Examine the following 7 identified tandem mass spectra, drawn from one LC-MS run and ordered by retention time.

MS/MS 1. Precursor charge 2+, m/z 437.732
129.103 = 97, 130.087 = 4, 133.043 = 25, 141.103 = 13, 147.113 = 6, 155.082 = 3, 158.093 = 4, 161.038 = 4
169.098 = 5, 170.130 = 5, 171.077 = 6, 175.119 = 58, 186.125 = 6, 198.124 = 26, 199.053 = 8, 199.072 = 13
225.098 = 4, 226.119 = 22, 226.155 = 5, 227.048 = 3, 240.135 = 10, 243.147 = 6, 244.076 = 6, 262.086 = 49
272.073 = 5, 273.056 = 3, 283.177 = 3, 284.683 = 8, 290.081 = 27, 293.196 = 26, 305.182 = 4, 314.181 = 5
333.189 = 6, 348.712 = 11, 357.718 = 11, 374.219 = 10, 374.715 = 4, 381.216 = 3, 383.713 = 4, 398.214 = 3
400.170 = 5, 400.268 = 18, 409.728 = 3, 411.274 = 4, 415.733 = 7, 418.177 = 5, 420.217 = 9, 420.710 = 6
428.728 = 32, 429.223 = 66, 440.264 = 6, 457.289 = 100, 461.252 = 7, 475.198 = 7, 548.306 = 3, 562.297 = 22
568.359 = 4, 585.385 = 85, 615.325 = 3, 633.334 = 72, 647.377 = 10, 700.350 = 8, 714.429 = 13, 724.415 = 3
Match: C(cam)EKGPKR - confident, 99%
Mods: carbamidomethylation on C1; Molecular formula: C35H63N13O11S
Explained peaks:
129.103 = 97 (unassigned), 130.087 = 4 (unassigned), 133.043 = 25 (a1), 141.103 = 13 (unassigned), 147.113 = 6 (unassigned), 155.082 = 3 (internal GP), 158.093 = 4 (y1-NH3), 161.038 = 4 (unassigned)
169.098 = 5 (unassigned), 170.130 = 5 (unassigned), 171.077 = 6 (unassigned), 175.119 = 58 (y1), 186.125 = 6 (internal KG), 198.124 = 26 (unassigned), 199.053 = 8 (unassigned), 199.072 = 13 (unassigned)
225.098 = 4 (unassigned), 226.119 = 22 (unassigned), 226.155 = 5 (internal PK), 227.048 = 3 (unassigned), 240.135 = 10 (unassigned), 243.147 = 6 (unassigned), 244.076 = 6 (unassigned), 262.086 = 49 (a2)
272.073 = 5 (b2-H2O), 273.056 = 3 (unassigned), 283.177 = 3 (internal KGP), 284.683 = 8 (y5-NH3 2+), 290.081 = 27 (b2), 293.196 = 26 (y5 2+), 305.182 = 4 (unassigned), 314.181 = 5 (unassigned)
333.189 = 6 (unassigned), 348.712 = 11 (y6-H2O 2+), 357.718 = 11 (y6 2+), 374.219 = 10 (unassigned), 374.715 = 4 (unassigned), 381.216 = 3 (unassigned), 383.713 = 4 (unassigned), 398.214 = 3 (unassigned)
400.170 = 5 (b3-H2O), 400.268 = 18 (y3), 409.728 = 3 (unassigned), 411.274 = 4 (internal KGPK), 415.733 = 7 (unassigned), 418.177 = 5 (b3), 420.217 = 9 (unassigned), 420.710 = 6 (unassigned)
428.728 = 32 (p-H2O 2+), 429.223 = 66 (p-NH3 2+), 440.264 = 6 (y4-NH3), 457.289 = 100 (y4), 461.252 = 7 (unassigned), 475.198 = 7 (b4), 548.306 = 3 (unassigned), 562.297 = 22 (unassigned)
568.359 = 4 (y5-NH3), 585.385 = 85 (y5), 615.325 = 3 (unassigned), 633.334 = 72 (unassigned), 647.377 = 10 (unassigned), 700.350 = 8 (b6), 714.429 = 13 (y6), 724.415 = 3 (unassigned)

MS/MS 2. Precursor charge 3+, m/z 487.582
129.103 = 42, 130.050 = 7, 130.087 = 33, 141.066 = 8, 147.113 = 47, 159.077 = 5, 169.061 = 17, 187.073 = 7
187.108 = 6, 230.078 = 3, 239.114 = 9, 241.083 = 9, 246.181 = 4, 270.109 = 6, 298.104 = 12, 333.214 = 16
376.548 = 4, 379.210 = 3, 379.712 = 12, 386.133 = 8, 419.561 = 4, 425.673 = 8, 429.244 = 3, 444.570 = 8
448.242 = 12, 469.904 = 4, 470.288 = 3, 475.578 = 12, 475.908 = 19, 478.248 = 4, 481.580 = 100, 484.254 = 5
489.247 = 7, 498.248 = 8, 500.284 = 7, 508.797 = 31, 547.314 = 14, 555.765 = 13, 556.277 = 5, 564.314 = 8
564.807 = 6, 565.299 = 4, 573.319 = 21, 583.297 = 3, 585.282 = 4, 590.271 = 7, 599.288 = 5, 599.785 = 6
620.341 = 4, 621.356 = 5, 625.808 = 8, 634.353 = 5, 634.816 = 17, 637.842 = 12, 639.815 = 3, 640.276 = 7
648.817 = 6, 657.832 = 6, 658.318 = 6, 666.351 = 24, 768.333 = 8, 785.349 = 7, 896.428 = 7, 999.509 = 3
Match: EGEEGRQKVDSVK - confident, 99%
Mods: none; Molecular formula: C59H101N19O24; Protein: Vitellogenin domain-containing protein (apobb.1, A0A8C4GX89); Protein positions: 997-1009
Explained peaks:
129.103 = 42 (y1-H2O), 130.050 = 7 (unassigned), 130.087 = 33 (y1-NH3), 141.066 = 8 (unassigned), 147.113 = 47 (y1), 159.077 = 5 (a2), 169.061 = 17 (b2-H2O), 187.073 = 7 (b2)
187.108 = 6 (internal SV), 230.078 = 3 (unassigned), 239.114 = 9 (unassigned), 241.083 = 9 (unassigned), 246.181 = 4 (y2), 270.109 = 6 (unassigned), 298.104 = 12 (b3-H2O), 333.214 = 16 (y3)
376.548 = 4 (unassigned), 379.210 = 3 (unassigned), 379.712 = 12 (unassigned), 386.133 = 8 (unassigned), 419.561 = 4 (unassigned), 425.673 = 8 (unassigned), 429.244 = 3 (unassigned), 444.570 = 8 (y12 3+)
448.242 = 12 (y4), 469.904 = 4 (unassigned), 470.288 = 3 (internal GRQK), 475.578 = 12 (unassigned), 475.908 = 19 (unassigned), 478.248 = 4 (unassigned), 481.580 = 100 (p-H2O 3+), 484.254 = 5 (unassigned)
489.247 = 7 (unassigned), 498.248 = 8 (b9-H2O 2+), 500.284 = 7 (y9-NH3 2+), 508.797 = 31 (y9 2+), 547.314 = 14 (y5), 555.765 = 13 (b10-H2O 2+), 556.277 = 5 (unassigned), 564.314 = 8 (y10-H2O 2+)
564.807 = 6 (y10-NH3 2+), 565.299 = 4 (unassigned), 573.319 = 21 (y10 2+), 583.297 = 3 (unassigned), 585.282 = 4 (unassigned), 590.271 = 7 (unassigned), 599.288 = 5 (unassigned), 599.785 = 6 (unassigned)
620.341 = 4 (unassigned), 621.356 = 5 (unassigned), 625.808 = 8 (unassigned), 634.353 = 5 (unassigned), 634.816 = 17 (unassigned), 637.842 = 12 (y11 2+), 639.815 = 3 (unassigned), 640.276 = 7 (b6-H2O)
648.817 = 6 (b12-H2O 2+), 657.832 = 6 (y12-NH3 2+), 658.318 = 6 (unassigned), 666.351 = 24 (y12 2+), 768.333 = 8 (b7-H2O), 785.349 = 7 (unassigned), 896.428 = 7 (b8-H2O), 999.509 = 3 (unassigned)

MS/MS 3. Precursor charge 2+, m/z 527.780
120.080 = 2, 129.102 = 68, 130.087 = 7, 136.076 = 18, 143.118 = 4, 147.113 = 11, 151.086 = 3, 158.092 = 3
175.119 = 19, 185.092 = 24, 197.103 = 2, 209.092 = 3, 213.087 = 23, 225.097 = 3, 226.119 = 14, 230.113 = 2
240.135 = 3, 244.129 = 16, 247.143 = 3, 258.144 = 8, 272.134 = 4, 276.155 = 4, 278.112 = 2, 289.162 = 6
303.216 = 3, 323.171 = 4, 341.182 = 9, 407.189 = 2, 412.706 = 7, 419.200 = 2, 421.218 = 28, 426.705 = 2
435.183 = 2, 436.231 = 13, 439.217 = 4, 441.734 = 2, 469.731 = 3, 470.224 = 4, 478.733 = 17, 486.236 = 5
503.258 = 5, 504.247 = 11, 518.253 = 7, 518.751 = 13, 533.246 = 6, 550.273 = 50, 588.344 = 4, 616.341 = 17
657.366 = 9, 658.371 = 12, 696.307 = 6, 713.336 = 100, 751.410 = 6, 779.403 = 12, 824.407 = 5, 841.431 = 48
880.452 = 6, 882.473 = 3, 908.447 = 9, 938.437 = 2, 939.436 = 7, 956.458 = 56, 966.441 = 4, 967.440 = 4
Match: RSSTALYEK - fairly confident, 90%
Mods: none; Molecular formula: C45H75N13O16; Protein: Plasminogen (plg, A0A8C4EPU0); Protein positions: 88-96
Explained peaks:
120.080 = 2 (unassigned), 129.102 = 68 (y1-H2O), 130.087 = 7 (y1-NH3), 136.076 = 18 (immonium Y), 143.118 = 4 (unassigned), 147.113 = 11 (y1), 151.086 = 3 (unassigned), 158.092 = 3 (unassigned)
175.119 = 19 (unassigned), 185.092 = 24 (unassigned), 197.103 = 2 (unassigned), 209.092 = 3 (unassigned), 213.087 = 23 (unassigned), 225.097 = 3 (unassigned), 226.119 = 14 (unassigned), 230.113 = 2 (unassigned)
240.135 = 3 (unassigned), 244.129 = 16 (unassigned), 247.143 = 3 (unassigned), 258.144 = 8 (y2-H2O), 272.134 = 4 (unassigned), 276.155 = 4 (y2), 278.112 = 2 (unassigned), 289.162 = 6 (unassigned)
303.216 = 3 (unassigned), 323.171 = 4 (unassigned), 341.182 = 9 (unassigned), 407.189 = 2 (unassigned), 412.706 = 7 (unassigned), 419.200 = 2 (unassigned), 421.218 = 28 (unassigned), 426.705 = 2 (unassigned)
435.183 = 2 (unassigned), 436.231 = 13 (unassigned), 439.217 = 4 (y3), 441.734 = 2 (unassigned), 469.731 = 3 (unassigned), 470.224 = 4 (unassigned), 478.733 = 17 (unassigned), 486.236 = 5 (b5-NH3)
503.258 = 5 (b5), 504.247 = 11 (unassigned), 518.253 = 7 (unassigned), 518.751 = 13 (unassigned), 533.246 = 6 (unassigned), 550.273 = 50 (unassigned), 588.344 = 4 (a6), 616.341 = 17 (b6)
657.366 = 9 (unassigned), 658.371 = 12 (unassigned), 696.307 = 6 (unassigned), 713.336 = 100 (unassigned), 751.410 = 6 (a7), 779.403 = 12 (b7), 824.407 = 5 (unassigned), 841.431 = 48 (unassigned)
880.452 = 6 (a8), 882.473 = 3 (unassigned), 908.447 = 9 (b8), 938.437 = 2 (unassigned), 939.436 = 7 (unassigned), 956.458 = 56 (unassigned), 966.441 = 4 (unassigned), 967.440 = 4 (unassigned)

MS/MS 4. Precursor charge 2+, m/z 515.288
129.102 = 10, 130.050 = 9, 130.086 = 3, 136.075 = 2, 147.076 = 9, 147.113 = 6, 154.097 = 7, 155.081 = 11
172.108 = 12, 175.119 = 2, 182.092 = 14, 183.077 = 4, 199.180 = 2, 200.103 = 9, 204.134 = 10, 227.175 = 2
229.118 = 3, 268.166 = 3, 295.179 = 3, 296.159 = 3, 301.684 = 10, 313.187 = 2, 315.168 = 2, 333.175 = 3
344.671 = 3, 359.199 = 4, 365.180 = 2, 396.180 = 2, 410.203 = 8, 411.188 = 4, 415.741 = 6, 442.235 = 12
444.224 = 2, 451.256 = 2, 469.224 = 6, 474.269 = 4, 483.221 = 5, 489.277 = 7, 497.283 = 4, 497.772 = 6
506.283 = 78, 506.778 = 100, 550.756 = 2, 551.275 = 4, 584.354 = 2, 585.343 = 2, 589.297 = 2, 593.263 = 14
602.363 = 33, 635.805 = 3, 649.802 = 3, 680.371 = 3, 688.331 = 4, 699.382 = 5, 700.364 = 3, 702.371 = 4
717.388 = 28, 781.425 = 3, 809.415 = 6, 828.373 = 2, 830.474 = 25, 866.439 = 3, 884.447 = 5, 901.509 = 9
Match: QALDLREGK - confident, 99%
Mods: none; Molecular formula: C43H76N14O15; Protein: Complement C3 (LOC127354389, A0A8C4HN87); Protein positions: 1568-1576
Explained peaks:
129.102 = 10 (y1-H2O), 130.050 = 9 (unassigned), 130.086 = 3 (y1-NH3), 136.075 = 2 (unassigned), 147.076 = 9 (unassigned), 147.113 = 6 (y1), 154.097 = 7 (unassigned), 155.081 = 11 (unassigned)
172.108 = 12 (a2), 175.119 = 2 (unassigned), 182.092 = 14 (b2-H2O), 183.077 = 4 (b2-NH3), 199.180 = 2 (unassigned), 200.103 = 9 (b2), 204.134 = 10 (y2), 227.175 = 2 (unassigned)
229.118 = 3 (internal LD), 268.166 = 3 (unassigned), 295.179 = 3 (b3-H2O), 296.159 = 3 (b3-NH3), 301.684 = 10 (y5 2+), 313.187 = 2 (b3), 315.168 = 2 (y3-H2O), 333.175 = 3 (y3)
344.671 = 3 (unassigned), 359.199 = 4 (y6 2+), 365.180 = 2 (unassigned), 396.180 = 2 (unassigned), 410.203 = 8 (b4-H2O), 411.188 = 4 (b4-NH3), 415.741 = 6 (y7 2+), 442.235 = 12 (b8 2+)
444.224 = 2 (unassigned), 451.256 = 2 (y8 2+), 469.224 = 6 (unassigned), 474.269 = 4 (unassigned), 483.221 = 5 (unassigned), 489.277 = 7 (y4), 497.283 = 4 (unassigned), 497.772 = 6 (unassigned)
506.283 = 78 (p-H2O 2+), 506.778 = 100 (p-NH3 2+), 550.756 = 2 (unassigned), 551.275 = 4 (unassigned), 584.354 = 2 (y5-H2O), 585.343 = 2 (unassigned), 589.297 = 2 (unassigned), 593.263 = 14 (unassigned)
602.363 = 33 (y5), 635.805 = 3 (unassigned), 649.802 = 3 (unassigned), 680.371 = 3 (b6-NH3), 688.331 = 4 (unassigned), 699.382 = 5 (y6-H2O), 700.364 = 3 (y6-NH3), 702.371 = 4 (unassigned)
717.388 = 28 (y6), 781.425 = 3 (unassigned), 809.415 = 6 (b7-NH3), 828.373 = 2 (unassigned), 830.474 = 25 (y7), 866.439 = 3 (b8-NH3), 884.447 = 5 (unassigned), 901.509 = 9 (y8)

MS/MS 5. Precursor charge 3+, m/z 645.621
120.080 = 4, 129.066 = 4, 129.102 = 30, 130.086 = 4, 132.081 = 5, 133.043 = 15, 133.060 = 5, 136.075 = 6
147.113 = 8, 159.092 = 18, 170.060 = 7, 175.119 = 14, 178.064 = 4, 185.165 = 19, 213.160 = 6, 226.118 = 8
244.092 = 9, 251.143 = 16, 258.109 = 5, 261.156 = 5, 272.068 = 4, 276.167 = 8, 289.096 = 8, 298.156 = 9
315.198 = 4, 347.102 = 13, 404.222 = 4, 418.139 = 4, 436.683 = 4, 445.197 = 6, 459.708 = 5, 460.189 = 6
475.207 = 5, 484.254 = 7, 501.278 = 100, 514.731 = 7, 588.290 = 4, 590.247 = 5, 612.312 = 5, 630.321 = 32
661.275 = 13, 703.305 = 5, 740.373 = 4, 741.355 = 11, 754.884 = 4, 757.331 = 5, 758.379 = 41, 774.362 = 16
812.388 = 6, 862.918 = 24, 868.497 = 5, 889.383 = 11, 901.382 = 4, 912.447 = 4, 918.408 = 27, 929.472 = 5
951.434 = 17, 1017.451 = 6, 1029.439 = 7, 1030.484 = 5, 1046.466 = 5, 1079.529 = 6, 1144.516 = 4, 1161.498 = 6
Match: WKC(cam)DAIDQC(cam)QEPQTR - confident, 99%
Mods: carbamidomethylation on C3 and carbamidomethylation on C9; Molecular formula: C79H123N25O28S2; Protein: Fibronectin (fn1b, A0A8C4NUH6); Protein positions: 539-553
Explained peaks:
120.080 = 4 (unassigned), 129.066 = 4 (unassigned), 129.102 = 30 (unassigned), 130.086 = 4 (unassigned), 132.081 = 5 (unassigned), 133.043 = 15 (immonium C(cam)), 133.060 = 5 (unassigned), 136.075 = 6 (unassigned)
147.113 = 8 (unassigned), 159.092 = 18 (immonium W), 170.060 = 7 (unassigned), 175.119 = 14 (y1), 178.064 = 4 (unassigned), 185.165 = 19 (unassigned), 213.160 = 6 (unassigned), 226.118 = 8 (internal PQ)
244.092 = 9 (internal DQ), 251.143 = 16 (y4 2+), 258.109 = 5 (internal QE), 261.156 = 5 (unassigned), 272.068 = 4 (unassigned), 276.167 = 8 (y2), 289.096 = 8 (internal QC(cam)), 298.156 = 9 (b2-NH3)
315.198 = 4 (unassigned), 347.102 = 13 (internal C(cam)DA), 404.222 = 4 (y3), 418.139 = 4 (internal C(cam)QE), 436.683 = 4 (b7-NH3 2+), 445.197 = 6 (b7 2+), 459.708 = 5 (y7 2+), 460.189 = 6 (internal C(cam)DAI)
475.207 = 5 (b3), 484.254 = 7 (y4-NH3), 501.278 = 100 (y4), 514.731 = 7 (y8-H2O 2+), 588.290 = 4 (unassigned), 590.247 = 5 (b4), 612.312 = 5 (y5-H2O), 630.321 = 32 (y5)
661.275 = 13 (b5), 703.305 = 5 (unassigned), 740.373 = 4 (y6-H2O), 741.355 = 11 (y6-NH3), 754.884 = 4 (unassigned), 757.331 = 5 (b6-NH3), 758.379 = 41 (y6), 774.362 = 16 (b6)
812.388 = 6 (unassigned), 862.918 = 24 (unassigned), 868.497 = 5 (unassigned), 889.383 = 11 (b7), 901.382 = 4 (y7-NH3), 912.447 = 4 (unassigned), 918.408 = 27 (y7), 929.472 = 5 (unassigned)
951.434 = 17 (unassigned), 1017.451 = 6 (b8), 1029.439 = 7 (y8-NH3), 1030.484 = 5 (unassigned), 1046.466 = 5 (y8), 1079.529 = 6 (unassigned), 1144.516 = 4 (unassigned), 1161.498 = 6 (y9)

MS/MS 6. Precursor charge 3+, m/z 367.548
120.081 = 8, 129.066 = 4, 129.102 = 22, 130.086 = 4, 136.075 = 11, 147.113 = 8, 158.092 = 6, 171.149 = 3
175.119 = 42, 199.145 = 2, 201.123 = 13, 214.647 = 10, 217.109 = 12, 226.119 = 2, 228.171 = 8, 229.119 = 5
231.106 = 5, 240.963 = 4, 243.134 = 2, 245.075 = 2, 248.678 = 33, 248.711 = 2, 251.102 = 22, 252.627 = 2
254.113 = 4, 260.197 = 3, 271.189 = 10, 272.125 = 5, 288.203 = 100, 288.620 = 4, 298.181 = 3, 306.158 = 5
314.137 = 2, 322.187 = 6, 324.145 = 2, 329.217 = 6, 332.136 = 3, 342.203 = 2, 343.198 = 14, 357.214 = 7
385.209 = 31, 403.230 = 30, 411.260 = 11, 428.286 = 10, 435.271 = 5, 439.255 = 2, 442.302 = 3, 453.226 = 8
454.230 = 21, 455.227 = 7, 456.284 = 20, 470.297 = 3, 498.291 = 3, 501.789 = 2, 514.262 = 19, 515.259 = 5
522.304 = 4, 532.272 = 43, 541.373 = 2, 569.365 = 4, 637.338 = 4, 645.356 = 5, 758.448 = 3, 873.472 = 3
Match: VKDILEDIR - confident, 99%
Mods: none; Molecular formula: C48H85N13O16; Protein: Apolipoprotein Ba (apoba, A0A8C4DSJ0); Protein positions: 2473-2481
Explained peaks:
120.081 = 8 (unassigned), 129.066 = 4 (unassigned), 129.102 = 22 (unassigned), 130.086 = 4 (unassigned), 136.075 = 11 (unassigned), 147.113 = 8 (unassigned), 158.092 = 6 (y1-NH3), 171.149 = 3 (unassigned)
175.119 = 42 (y1), 199.145 = 2 (unassigned), 201.123 = 13 (internal DI-CO), 214.647 = 10 (unassigned), 217.109 = 12 (unassigned), 226.119 = 2 (unassigned), 228.171 = 8 (b2), 229.119 = 5 (internal DI)
231.106 = 5 (unassigned), 240.963 = 4 (unassigned), 243.134 = 2 (internal LE), 245.075 = 2 (internal ED), 248.678 = 33 (unassigned), 248.711 = 2 (unassigned), 251.102 = 22 (unassigned), 252.627 = 2 (unassigned)
254.113 = 4 (unassigned), 260.197 = 3 (unassigned), 271.189 = 10 (unassigned), 272.125 = 5 (unassigned), 288.203 = 100 (y2), 288.620 = 4 (unassigned), 298.181 = 3 (unassigned), 306.158 = 5 (unassigned)
314.137 = 2 (unassigned), 322.187 = 6 (unassigned), 324.145 = 2 (unassigned), 329.217 = 6 (unassigned), 332.136 = 3 (unassigned), 342.203 = 2 (internal DIL), 343.198 = 14 (b3), 357.214 = 7 (internal KDI)
385.209 = 31 (unassigned), 403.230 = 30 (y3), 411.260 = 11 (unassigned), 428.286 = 10 (a4), 435.271 = 5 (unassigned), 439.255 = 2 (b4-NH3), 442.302 = 3 (unassigned), 453.226 = 8 (unassigned)
454.230 = 21 (unassigned), 455.227 = 7 (unassigned), 456.284 = 20 (b4), 470.297 = 3 (internal KDIL), 498.291 = 3 (unassigned), 501.789 = 2 (unassigned), 514.262 = 19 (y4-H2O), 515.259 = 5 (unassigned)
522.304 = 4 (unassigned), 532.272 = 43 (y4), 541.373 = 2 (a5), 569.365 = 4 (b5), 637.338 = 4 (unassigned), 645.356 = 5 (y5), 758.448 = 3 (y6), 873.472 = 3 (y7)

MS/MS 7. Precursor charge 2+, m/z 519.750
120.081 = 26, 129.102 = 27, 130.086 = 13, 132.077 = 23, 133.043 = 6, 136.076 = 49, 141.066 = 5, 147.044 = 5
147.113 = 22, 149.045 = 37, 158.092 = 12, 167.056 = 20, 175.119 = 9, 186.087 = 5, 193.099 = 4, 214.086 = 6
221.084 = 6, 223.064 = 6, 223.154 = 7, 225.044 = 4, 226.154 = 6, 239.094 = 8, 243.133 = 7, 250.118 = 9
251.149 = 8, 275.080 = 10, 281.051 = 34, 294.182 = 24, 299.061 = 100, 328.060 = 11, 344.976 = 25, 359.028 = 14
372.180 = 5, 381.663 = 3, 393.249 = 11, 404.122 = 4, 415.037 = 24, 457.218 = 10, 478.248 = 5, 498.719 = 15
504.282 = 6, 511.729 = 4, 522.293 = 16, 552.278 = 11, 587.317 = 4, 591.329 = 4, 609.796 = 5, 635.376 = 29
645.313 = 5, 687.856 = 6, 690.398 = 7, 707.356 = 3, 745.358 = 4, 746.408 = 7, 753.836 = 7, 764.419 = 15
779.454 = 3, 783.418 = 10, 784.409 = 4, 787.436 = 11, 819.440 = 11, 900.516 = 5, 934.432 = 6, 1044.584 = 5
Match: NC(cam)EIEVFK - confident, 99%
Mods: carbamidomethylation on C2; Molecular formula: C45H71N11O15S; Protein: Coagulation factor IX (f9b, A0A8P4GRJ5); Protein positions: 139-146
Explained peaks:
120.081 = 26 (immonium F), 129.102 = 27 (y1-H2O), 130.086 = 13 (y1-NH3), 132.077 = 23 (unassigned), 133.043 = 6 (immonium C(cam)), 136.076 = 49 (unassigned), 141.066 = 5 (unassigned), 147.044 = 5 (unassigned)
147.113 = 22 (y1), 149.045 = 37 (unassigned), 158.092 = 12 (unassigned), 167.056 = 20 (unassigned), 175.119 = 9 (unassigned), 186.087 = 5 (unassigned), 193.099 = 4 (unassigned), 214.086 = 6 (unassigned)
221.084 = 6 (unassigned), 223.064 = 6 (unassigned), 223.154 = 7 (unassigned), 225.044 = 4 (unassigned), 226.154 = 6 (unassigned), 239.094 = 8 (unassigned), 243.133 = 7 (unassigned), 250.118 = 9 (unassigned)
251.149 = 8 (unassigned), 275.080 = 10 (b2), 281.051 = 34 (unassigned), 294.182 = 24 (y2), 299.061 = 100 (unassigned), 328.060 = 11 (unassigned), 344.976 = 25 (unassigned), 359.028 = 14 (unassigned)
372.180 = 5 (unassigned), 381.663 = 3 (unassigned), 393.249 = 11 (y3), 404.122 = 4 (b3), 415.037 = 24 (unassigned), 457.218 = 10 (unassigned), 478.248 = 5 (unassigned), 498.719 = 15 (unassigned)
504.282 = 6 (y4-H2O), 511.729 = 4 (unassigned), 522.293 = 16 (y4), 552.278 = 11 (unassigned), 587.317 = 4 (unassigned), 591.329 = 4 (unassigned), 609.796 = 5 (unassigned), 635.376 = 29 (y5)
645.313 = 5 (unassigned), 687.856 = 6 (unassigned), 690.398 = 7 (unassigned), 707.356 = 3 (unassigned), 745.358 = 4 (unassigned), 746.408 = 7 (y6-H2O), 753.836 = 7 (unassigned), 764.419 = 15 (y6)
779.454 = 3 (unassigned), 783.418 = 10 (unassigned), 784.409 = 4 (unassigned), 787.436 = 11 (unassigned), 819.440 = 11 (unassigned), 900.516 = 5 (unassigned), 934.432 = 6 (unassigned), 1044.584 = 5 (unassigned)
Probable co-eluting peptide: NAGGTDPKEVLTAMR (3+), giving y1 175.119, b2 186.087, y4 478.248, y5 591.329, y6 690.398, y7 819.440, y9 1044.584

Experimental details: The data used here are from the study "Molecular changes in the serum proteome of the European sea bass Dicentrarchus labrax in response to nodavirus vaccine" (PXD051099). Sample from Dicentrarchus labrax. Serum proteins run briefly into SDS-PAGE, excised as a single band, trypsin digested; peptides separated by reverse-phase nanoLC (Vanquish Neo) and analysed label-free on an Orbitrap Exploris 480. Sample conditions: material: blood serum. The protease here was trypsin. Data acquired on Orbitrap Exploris 480.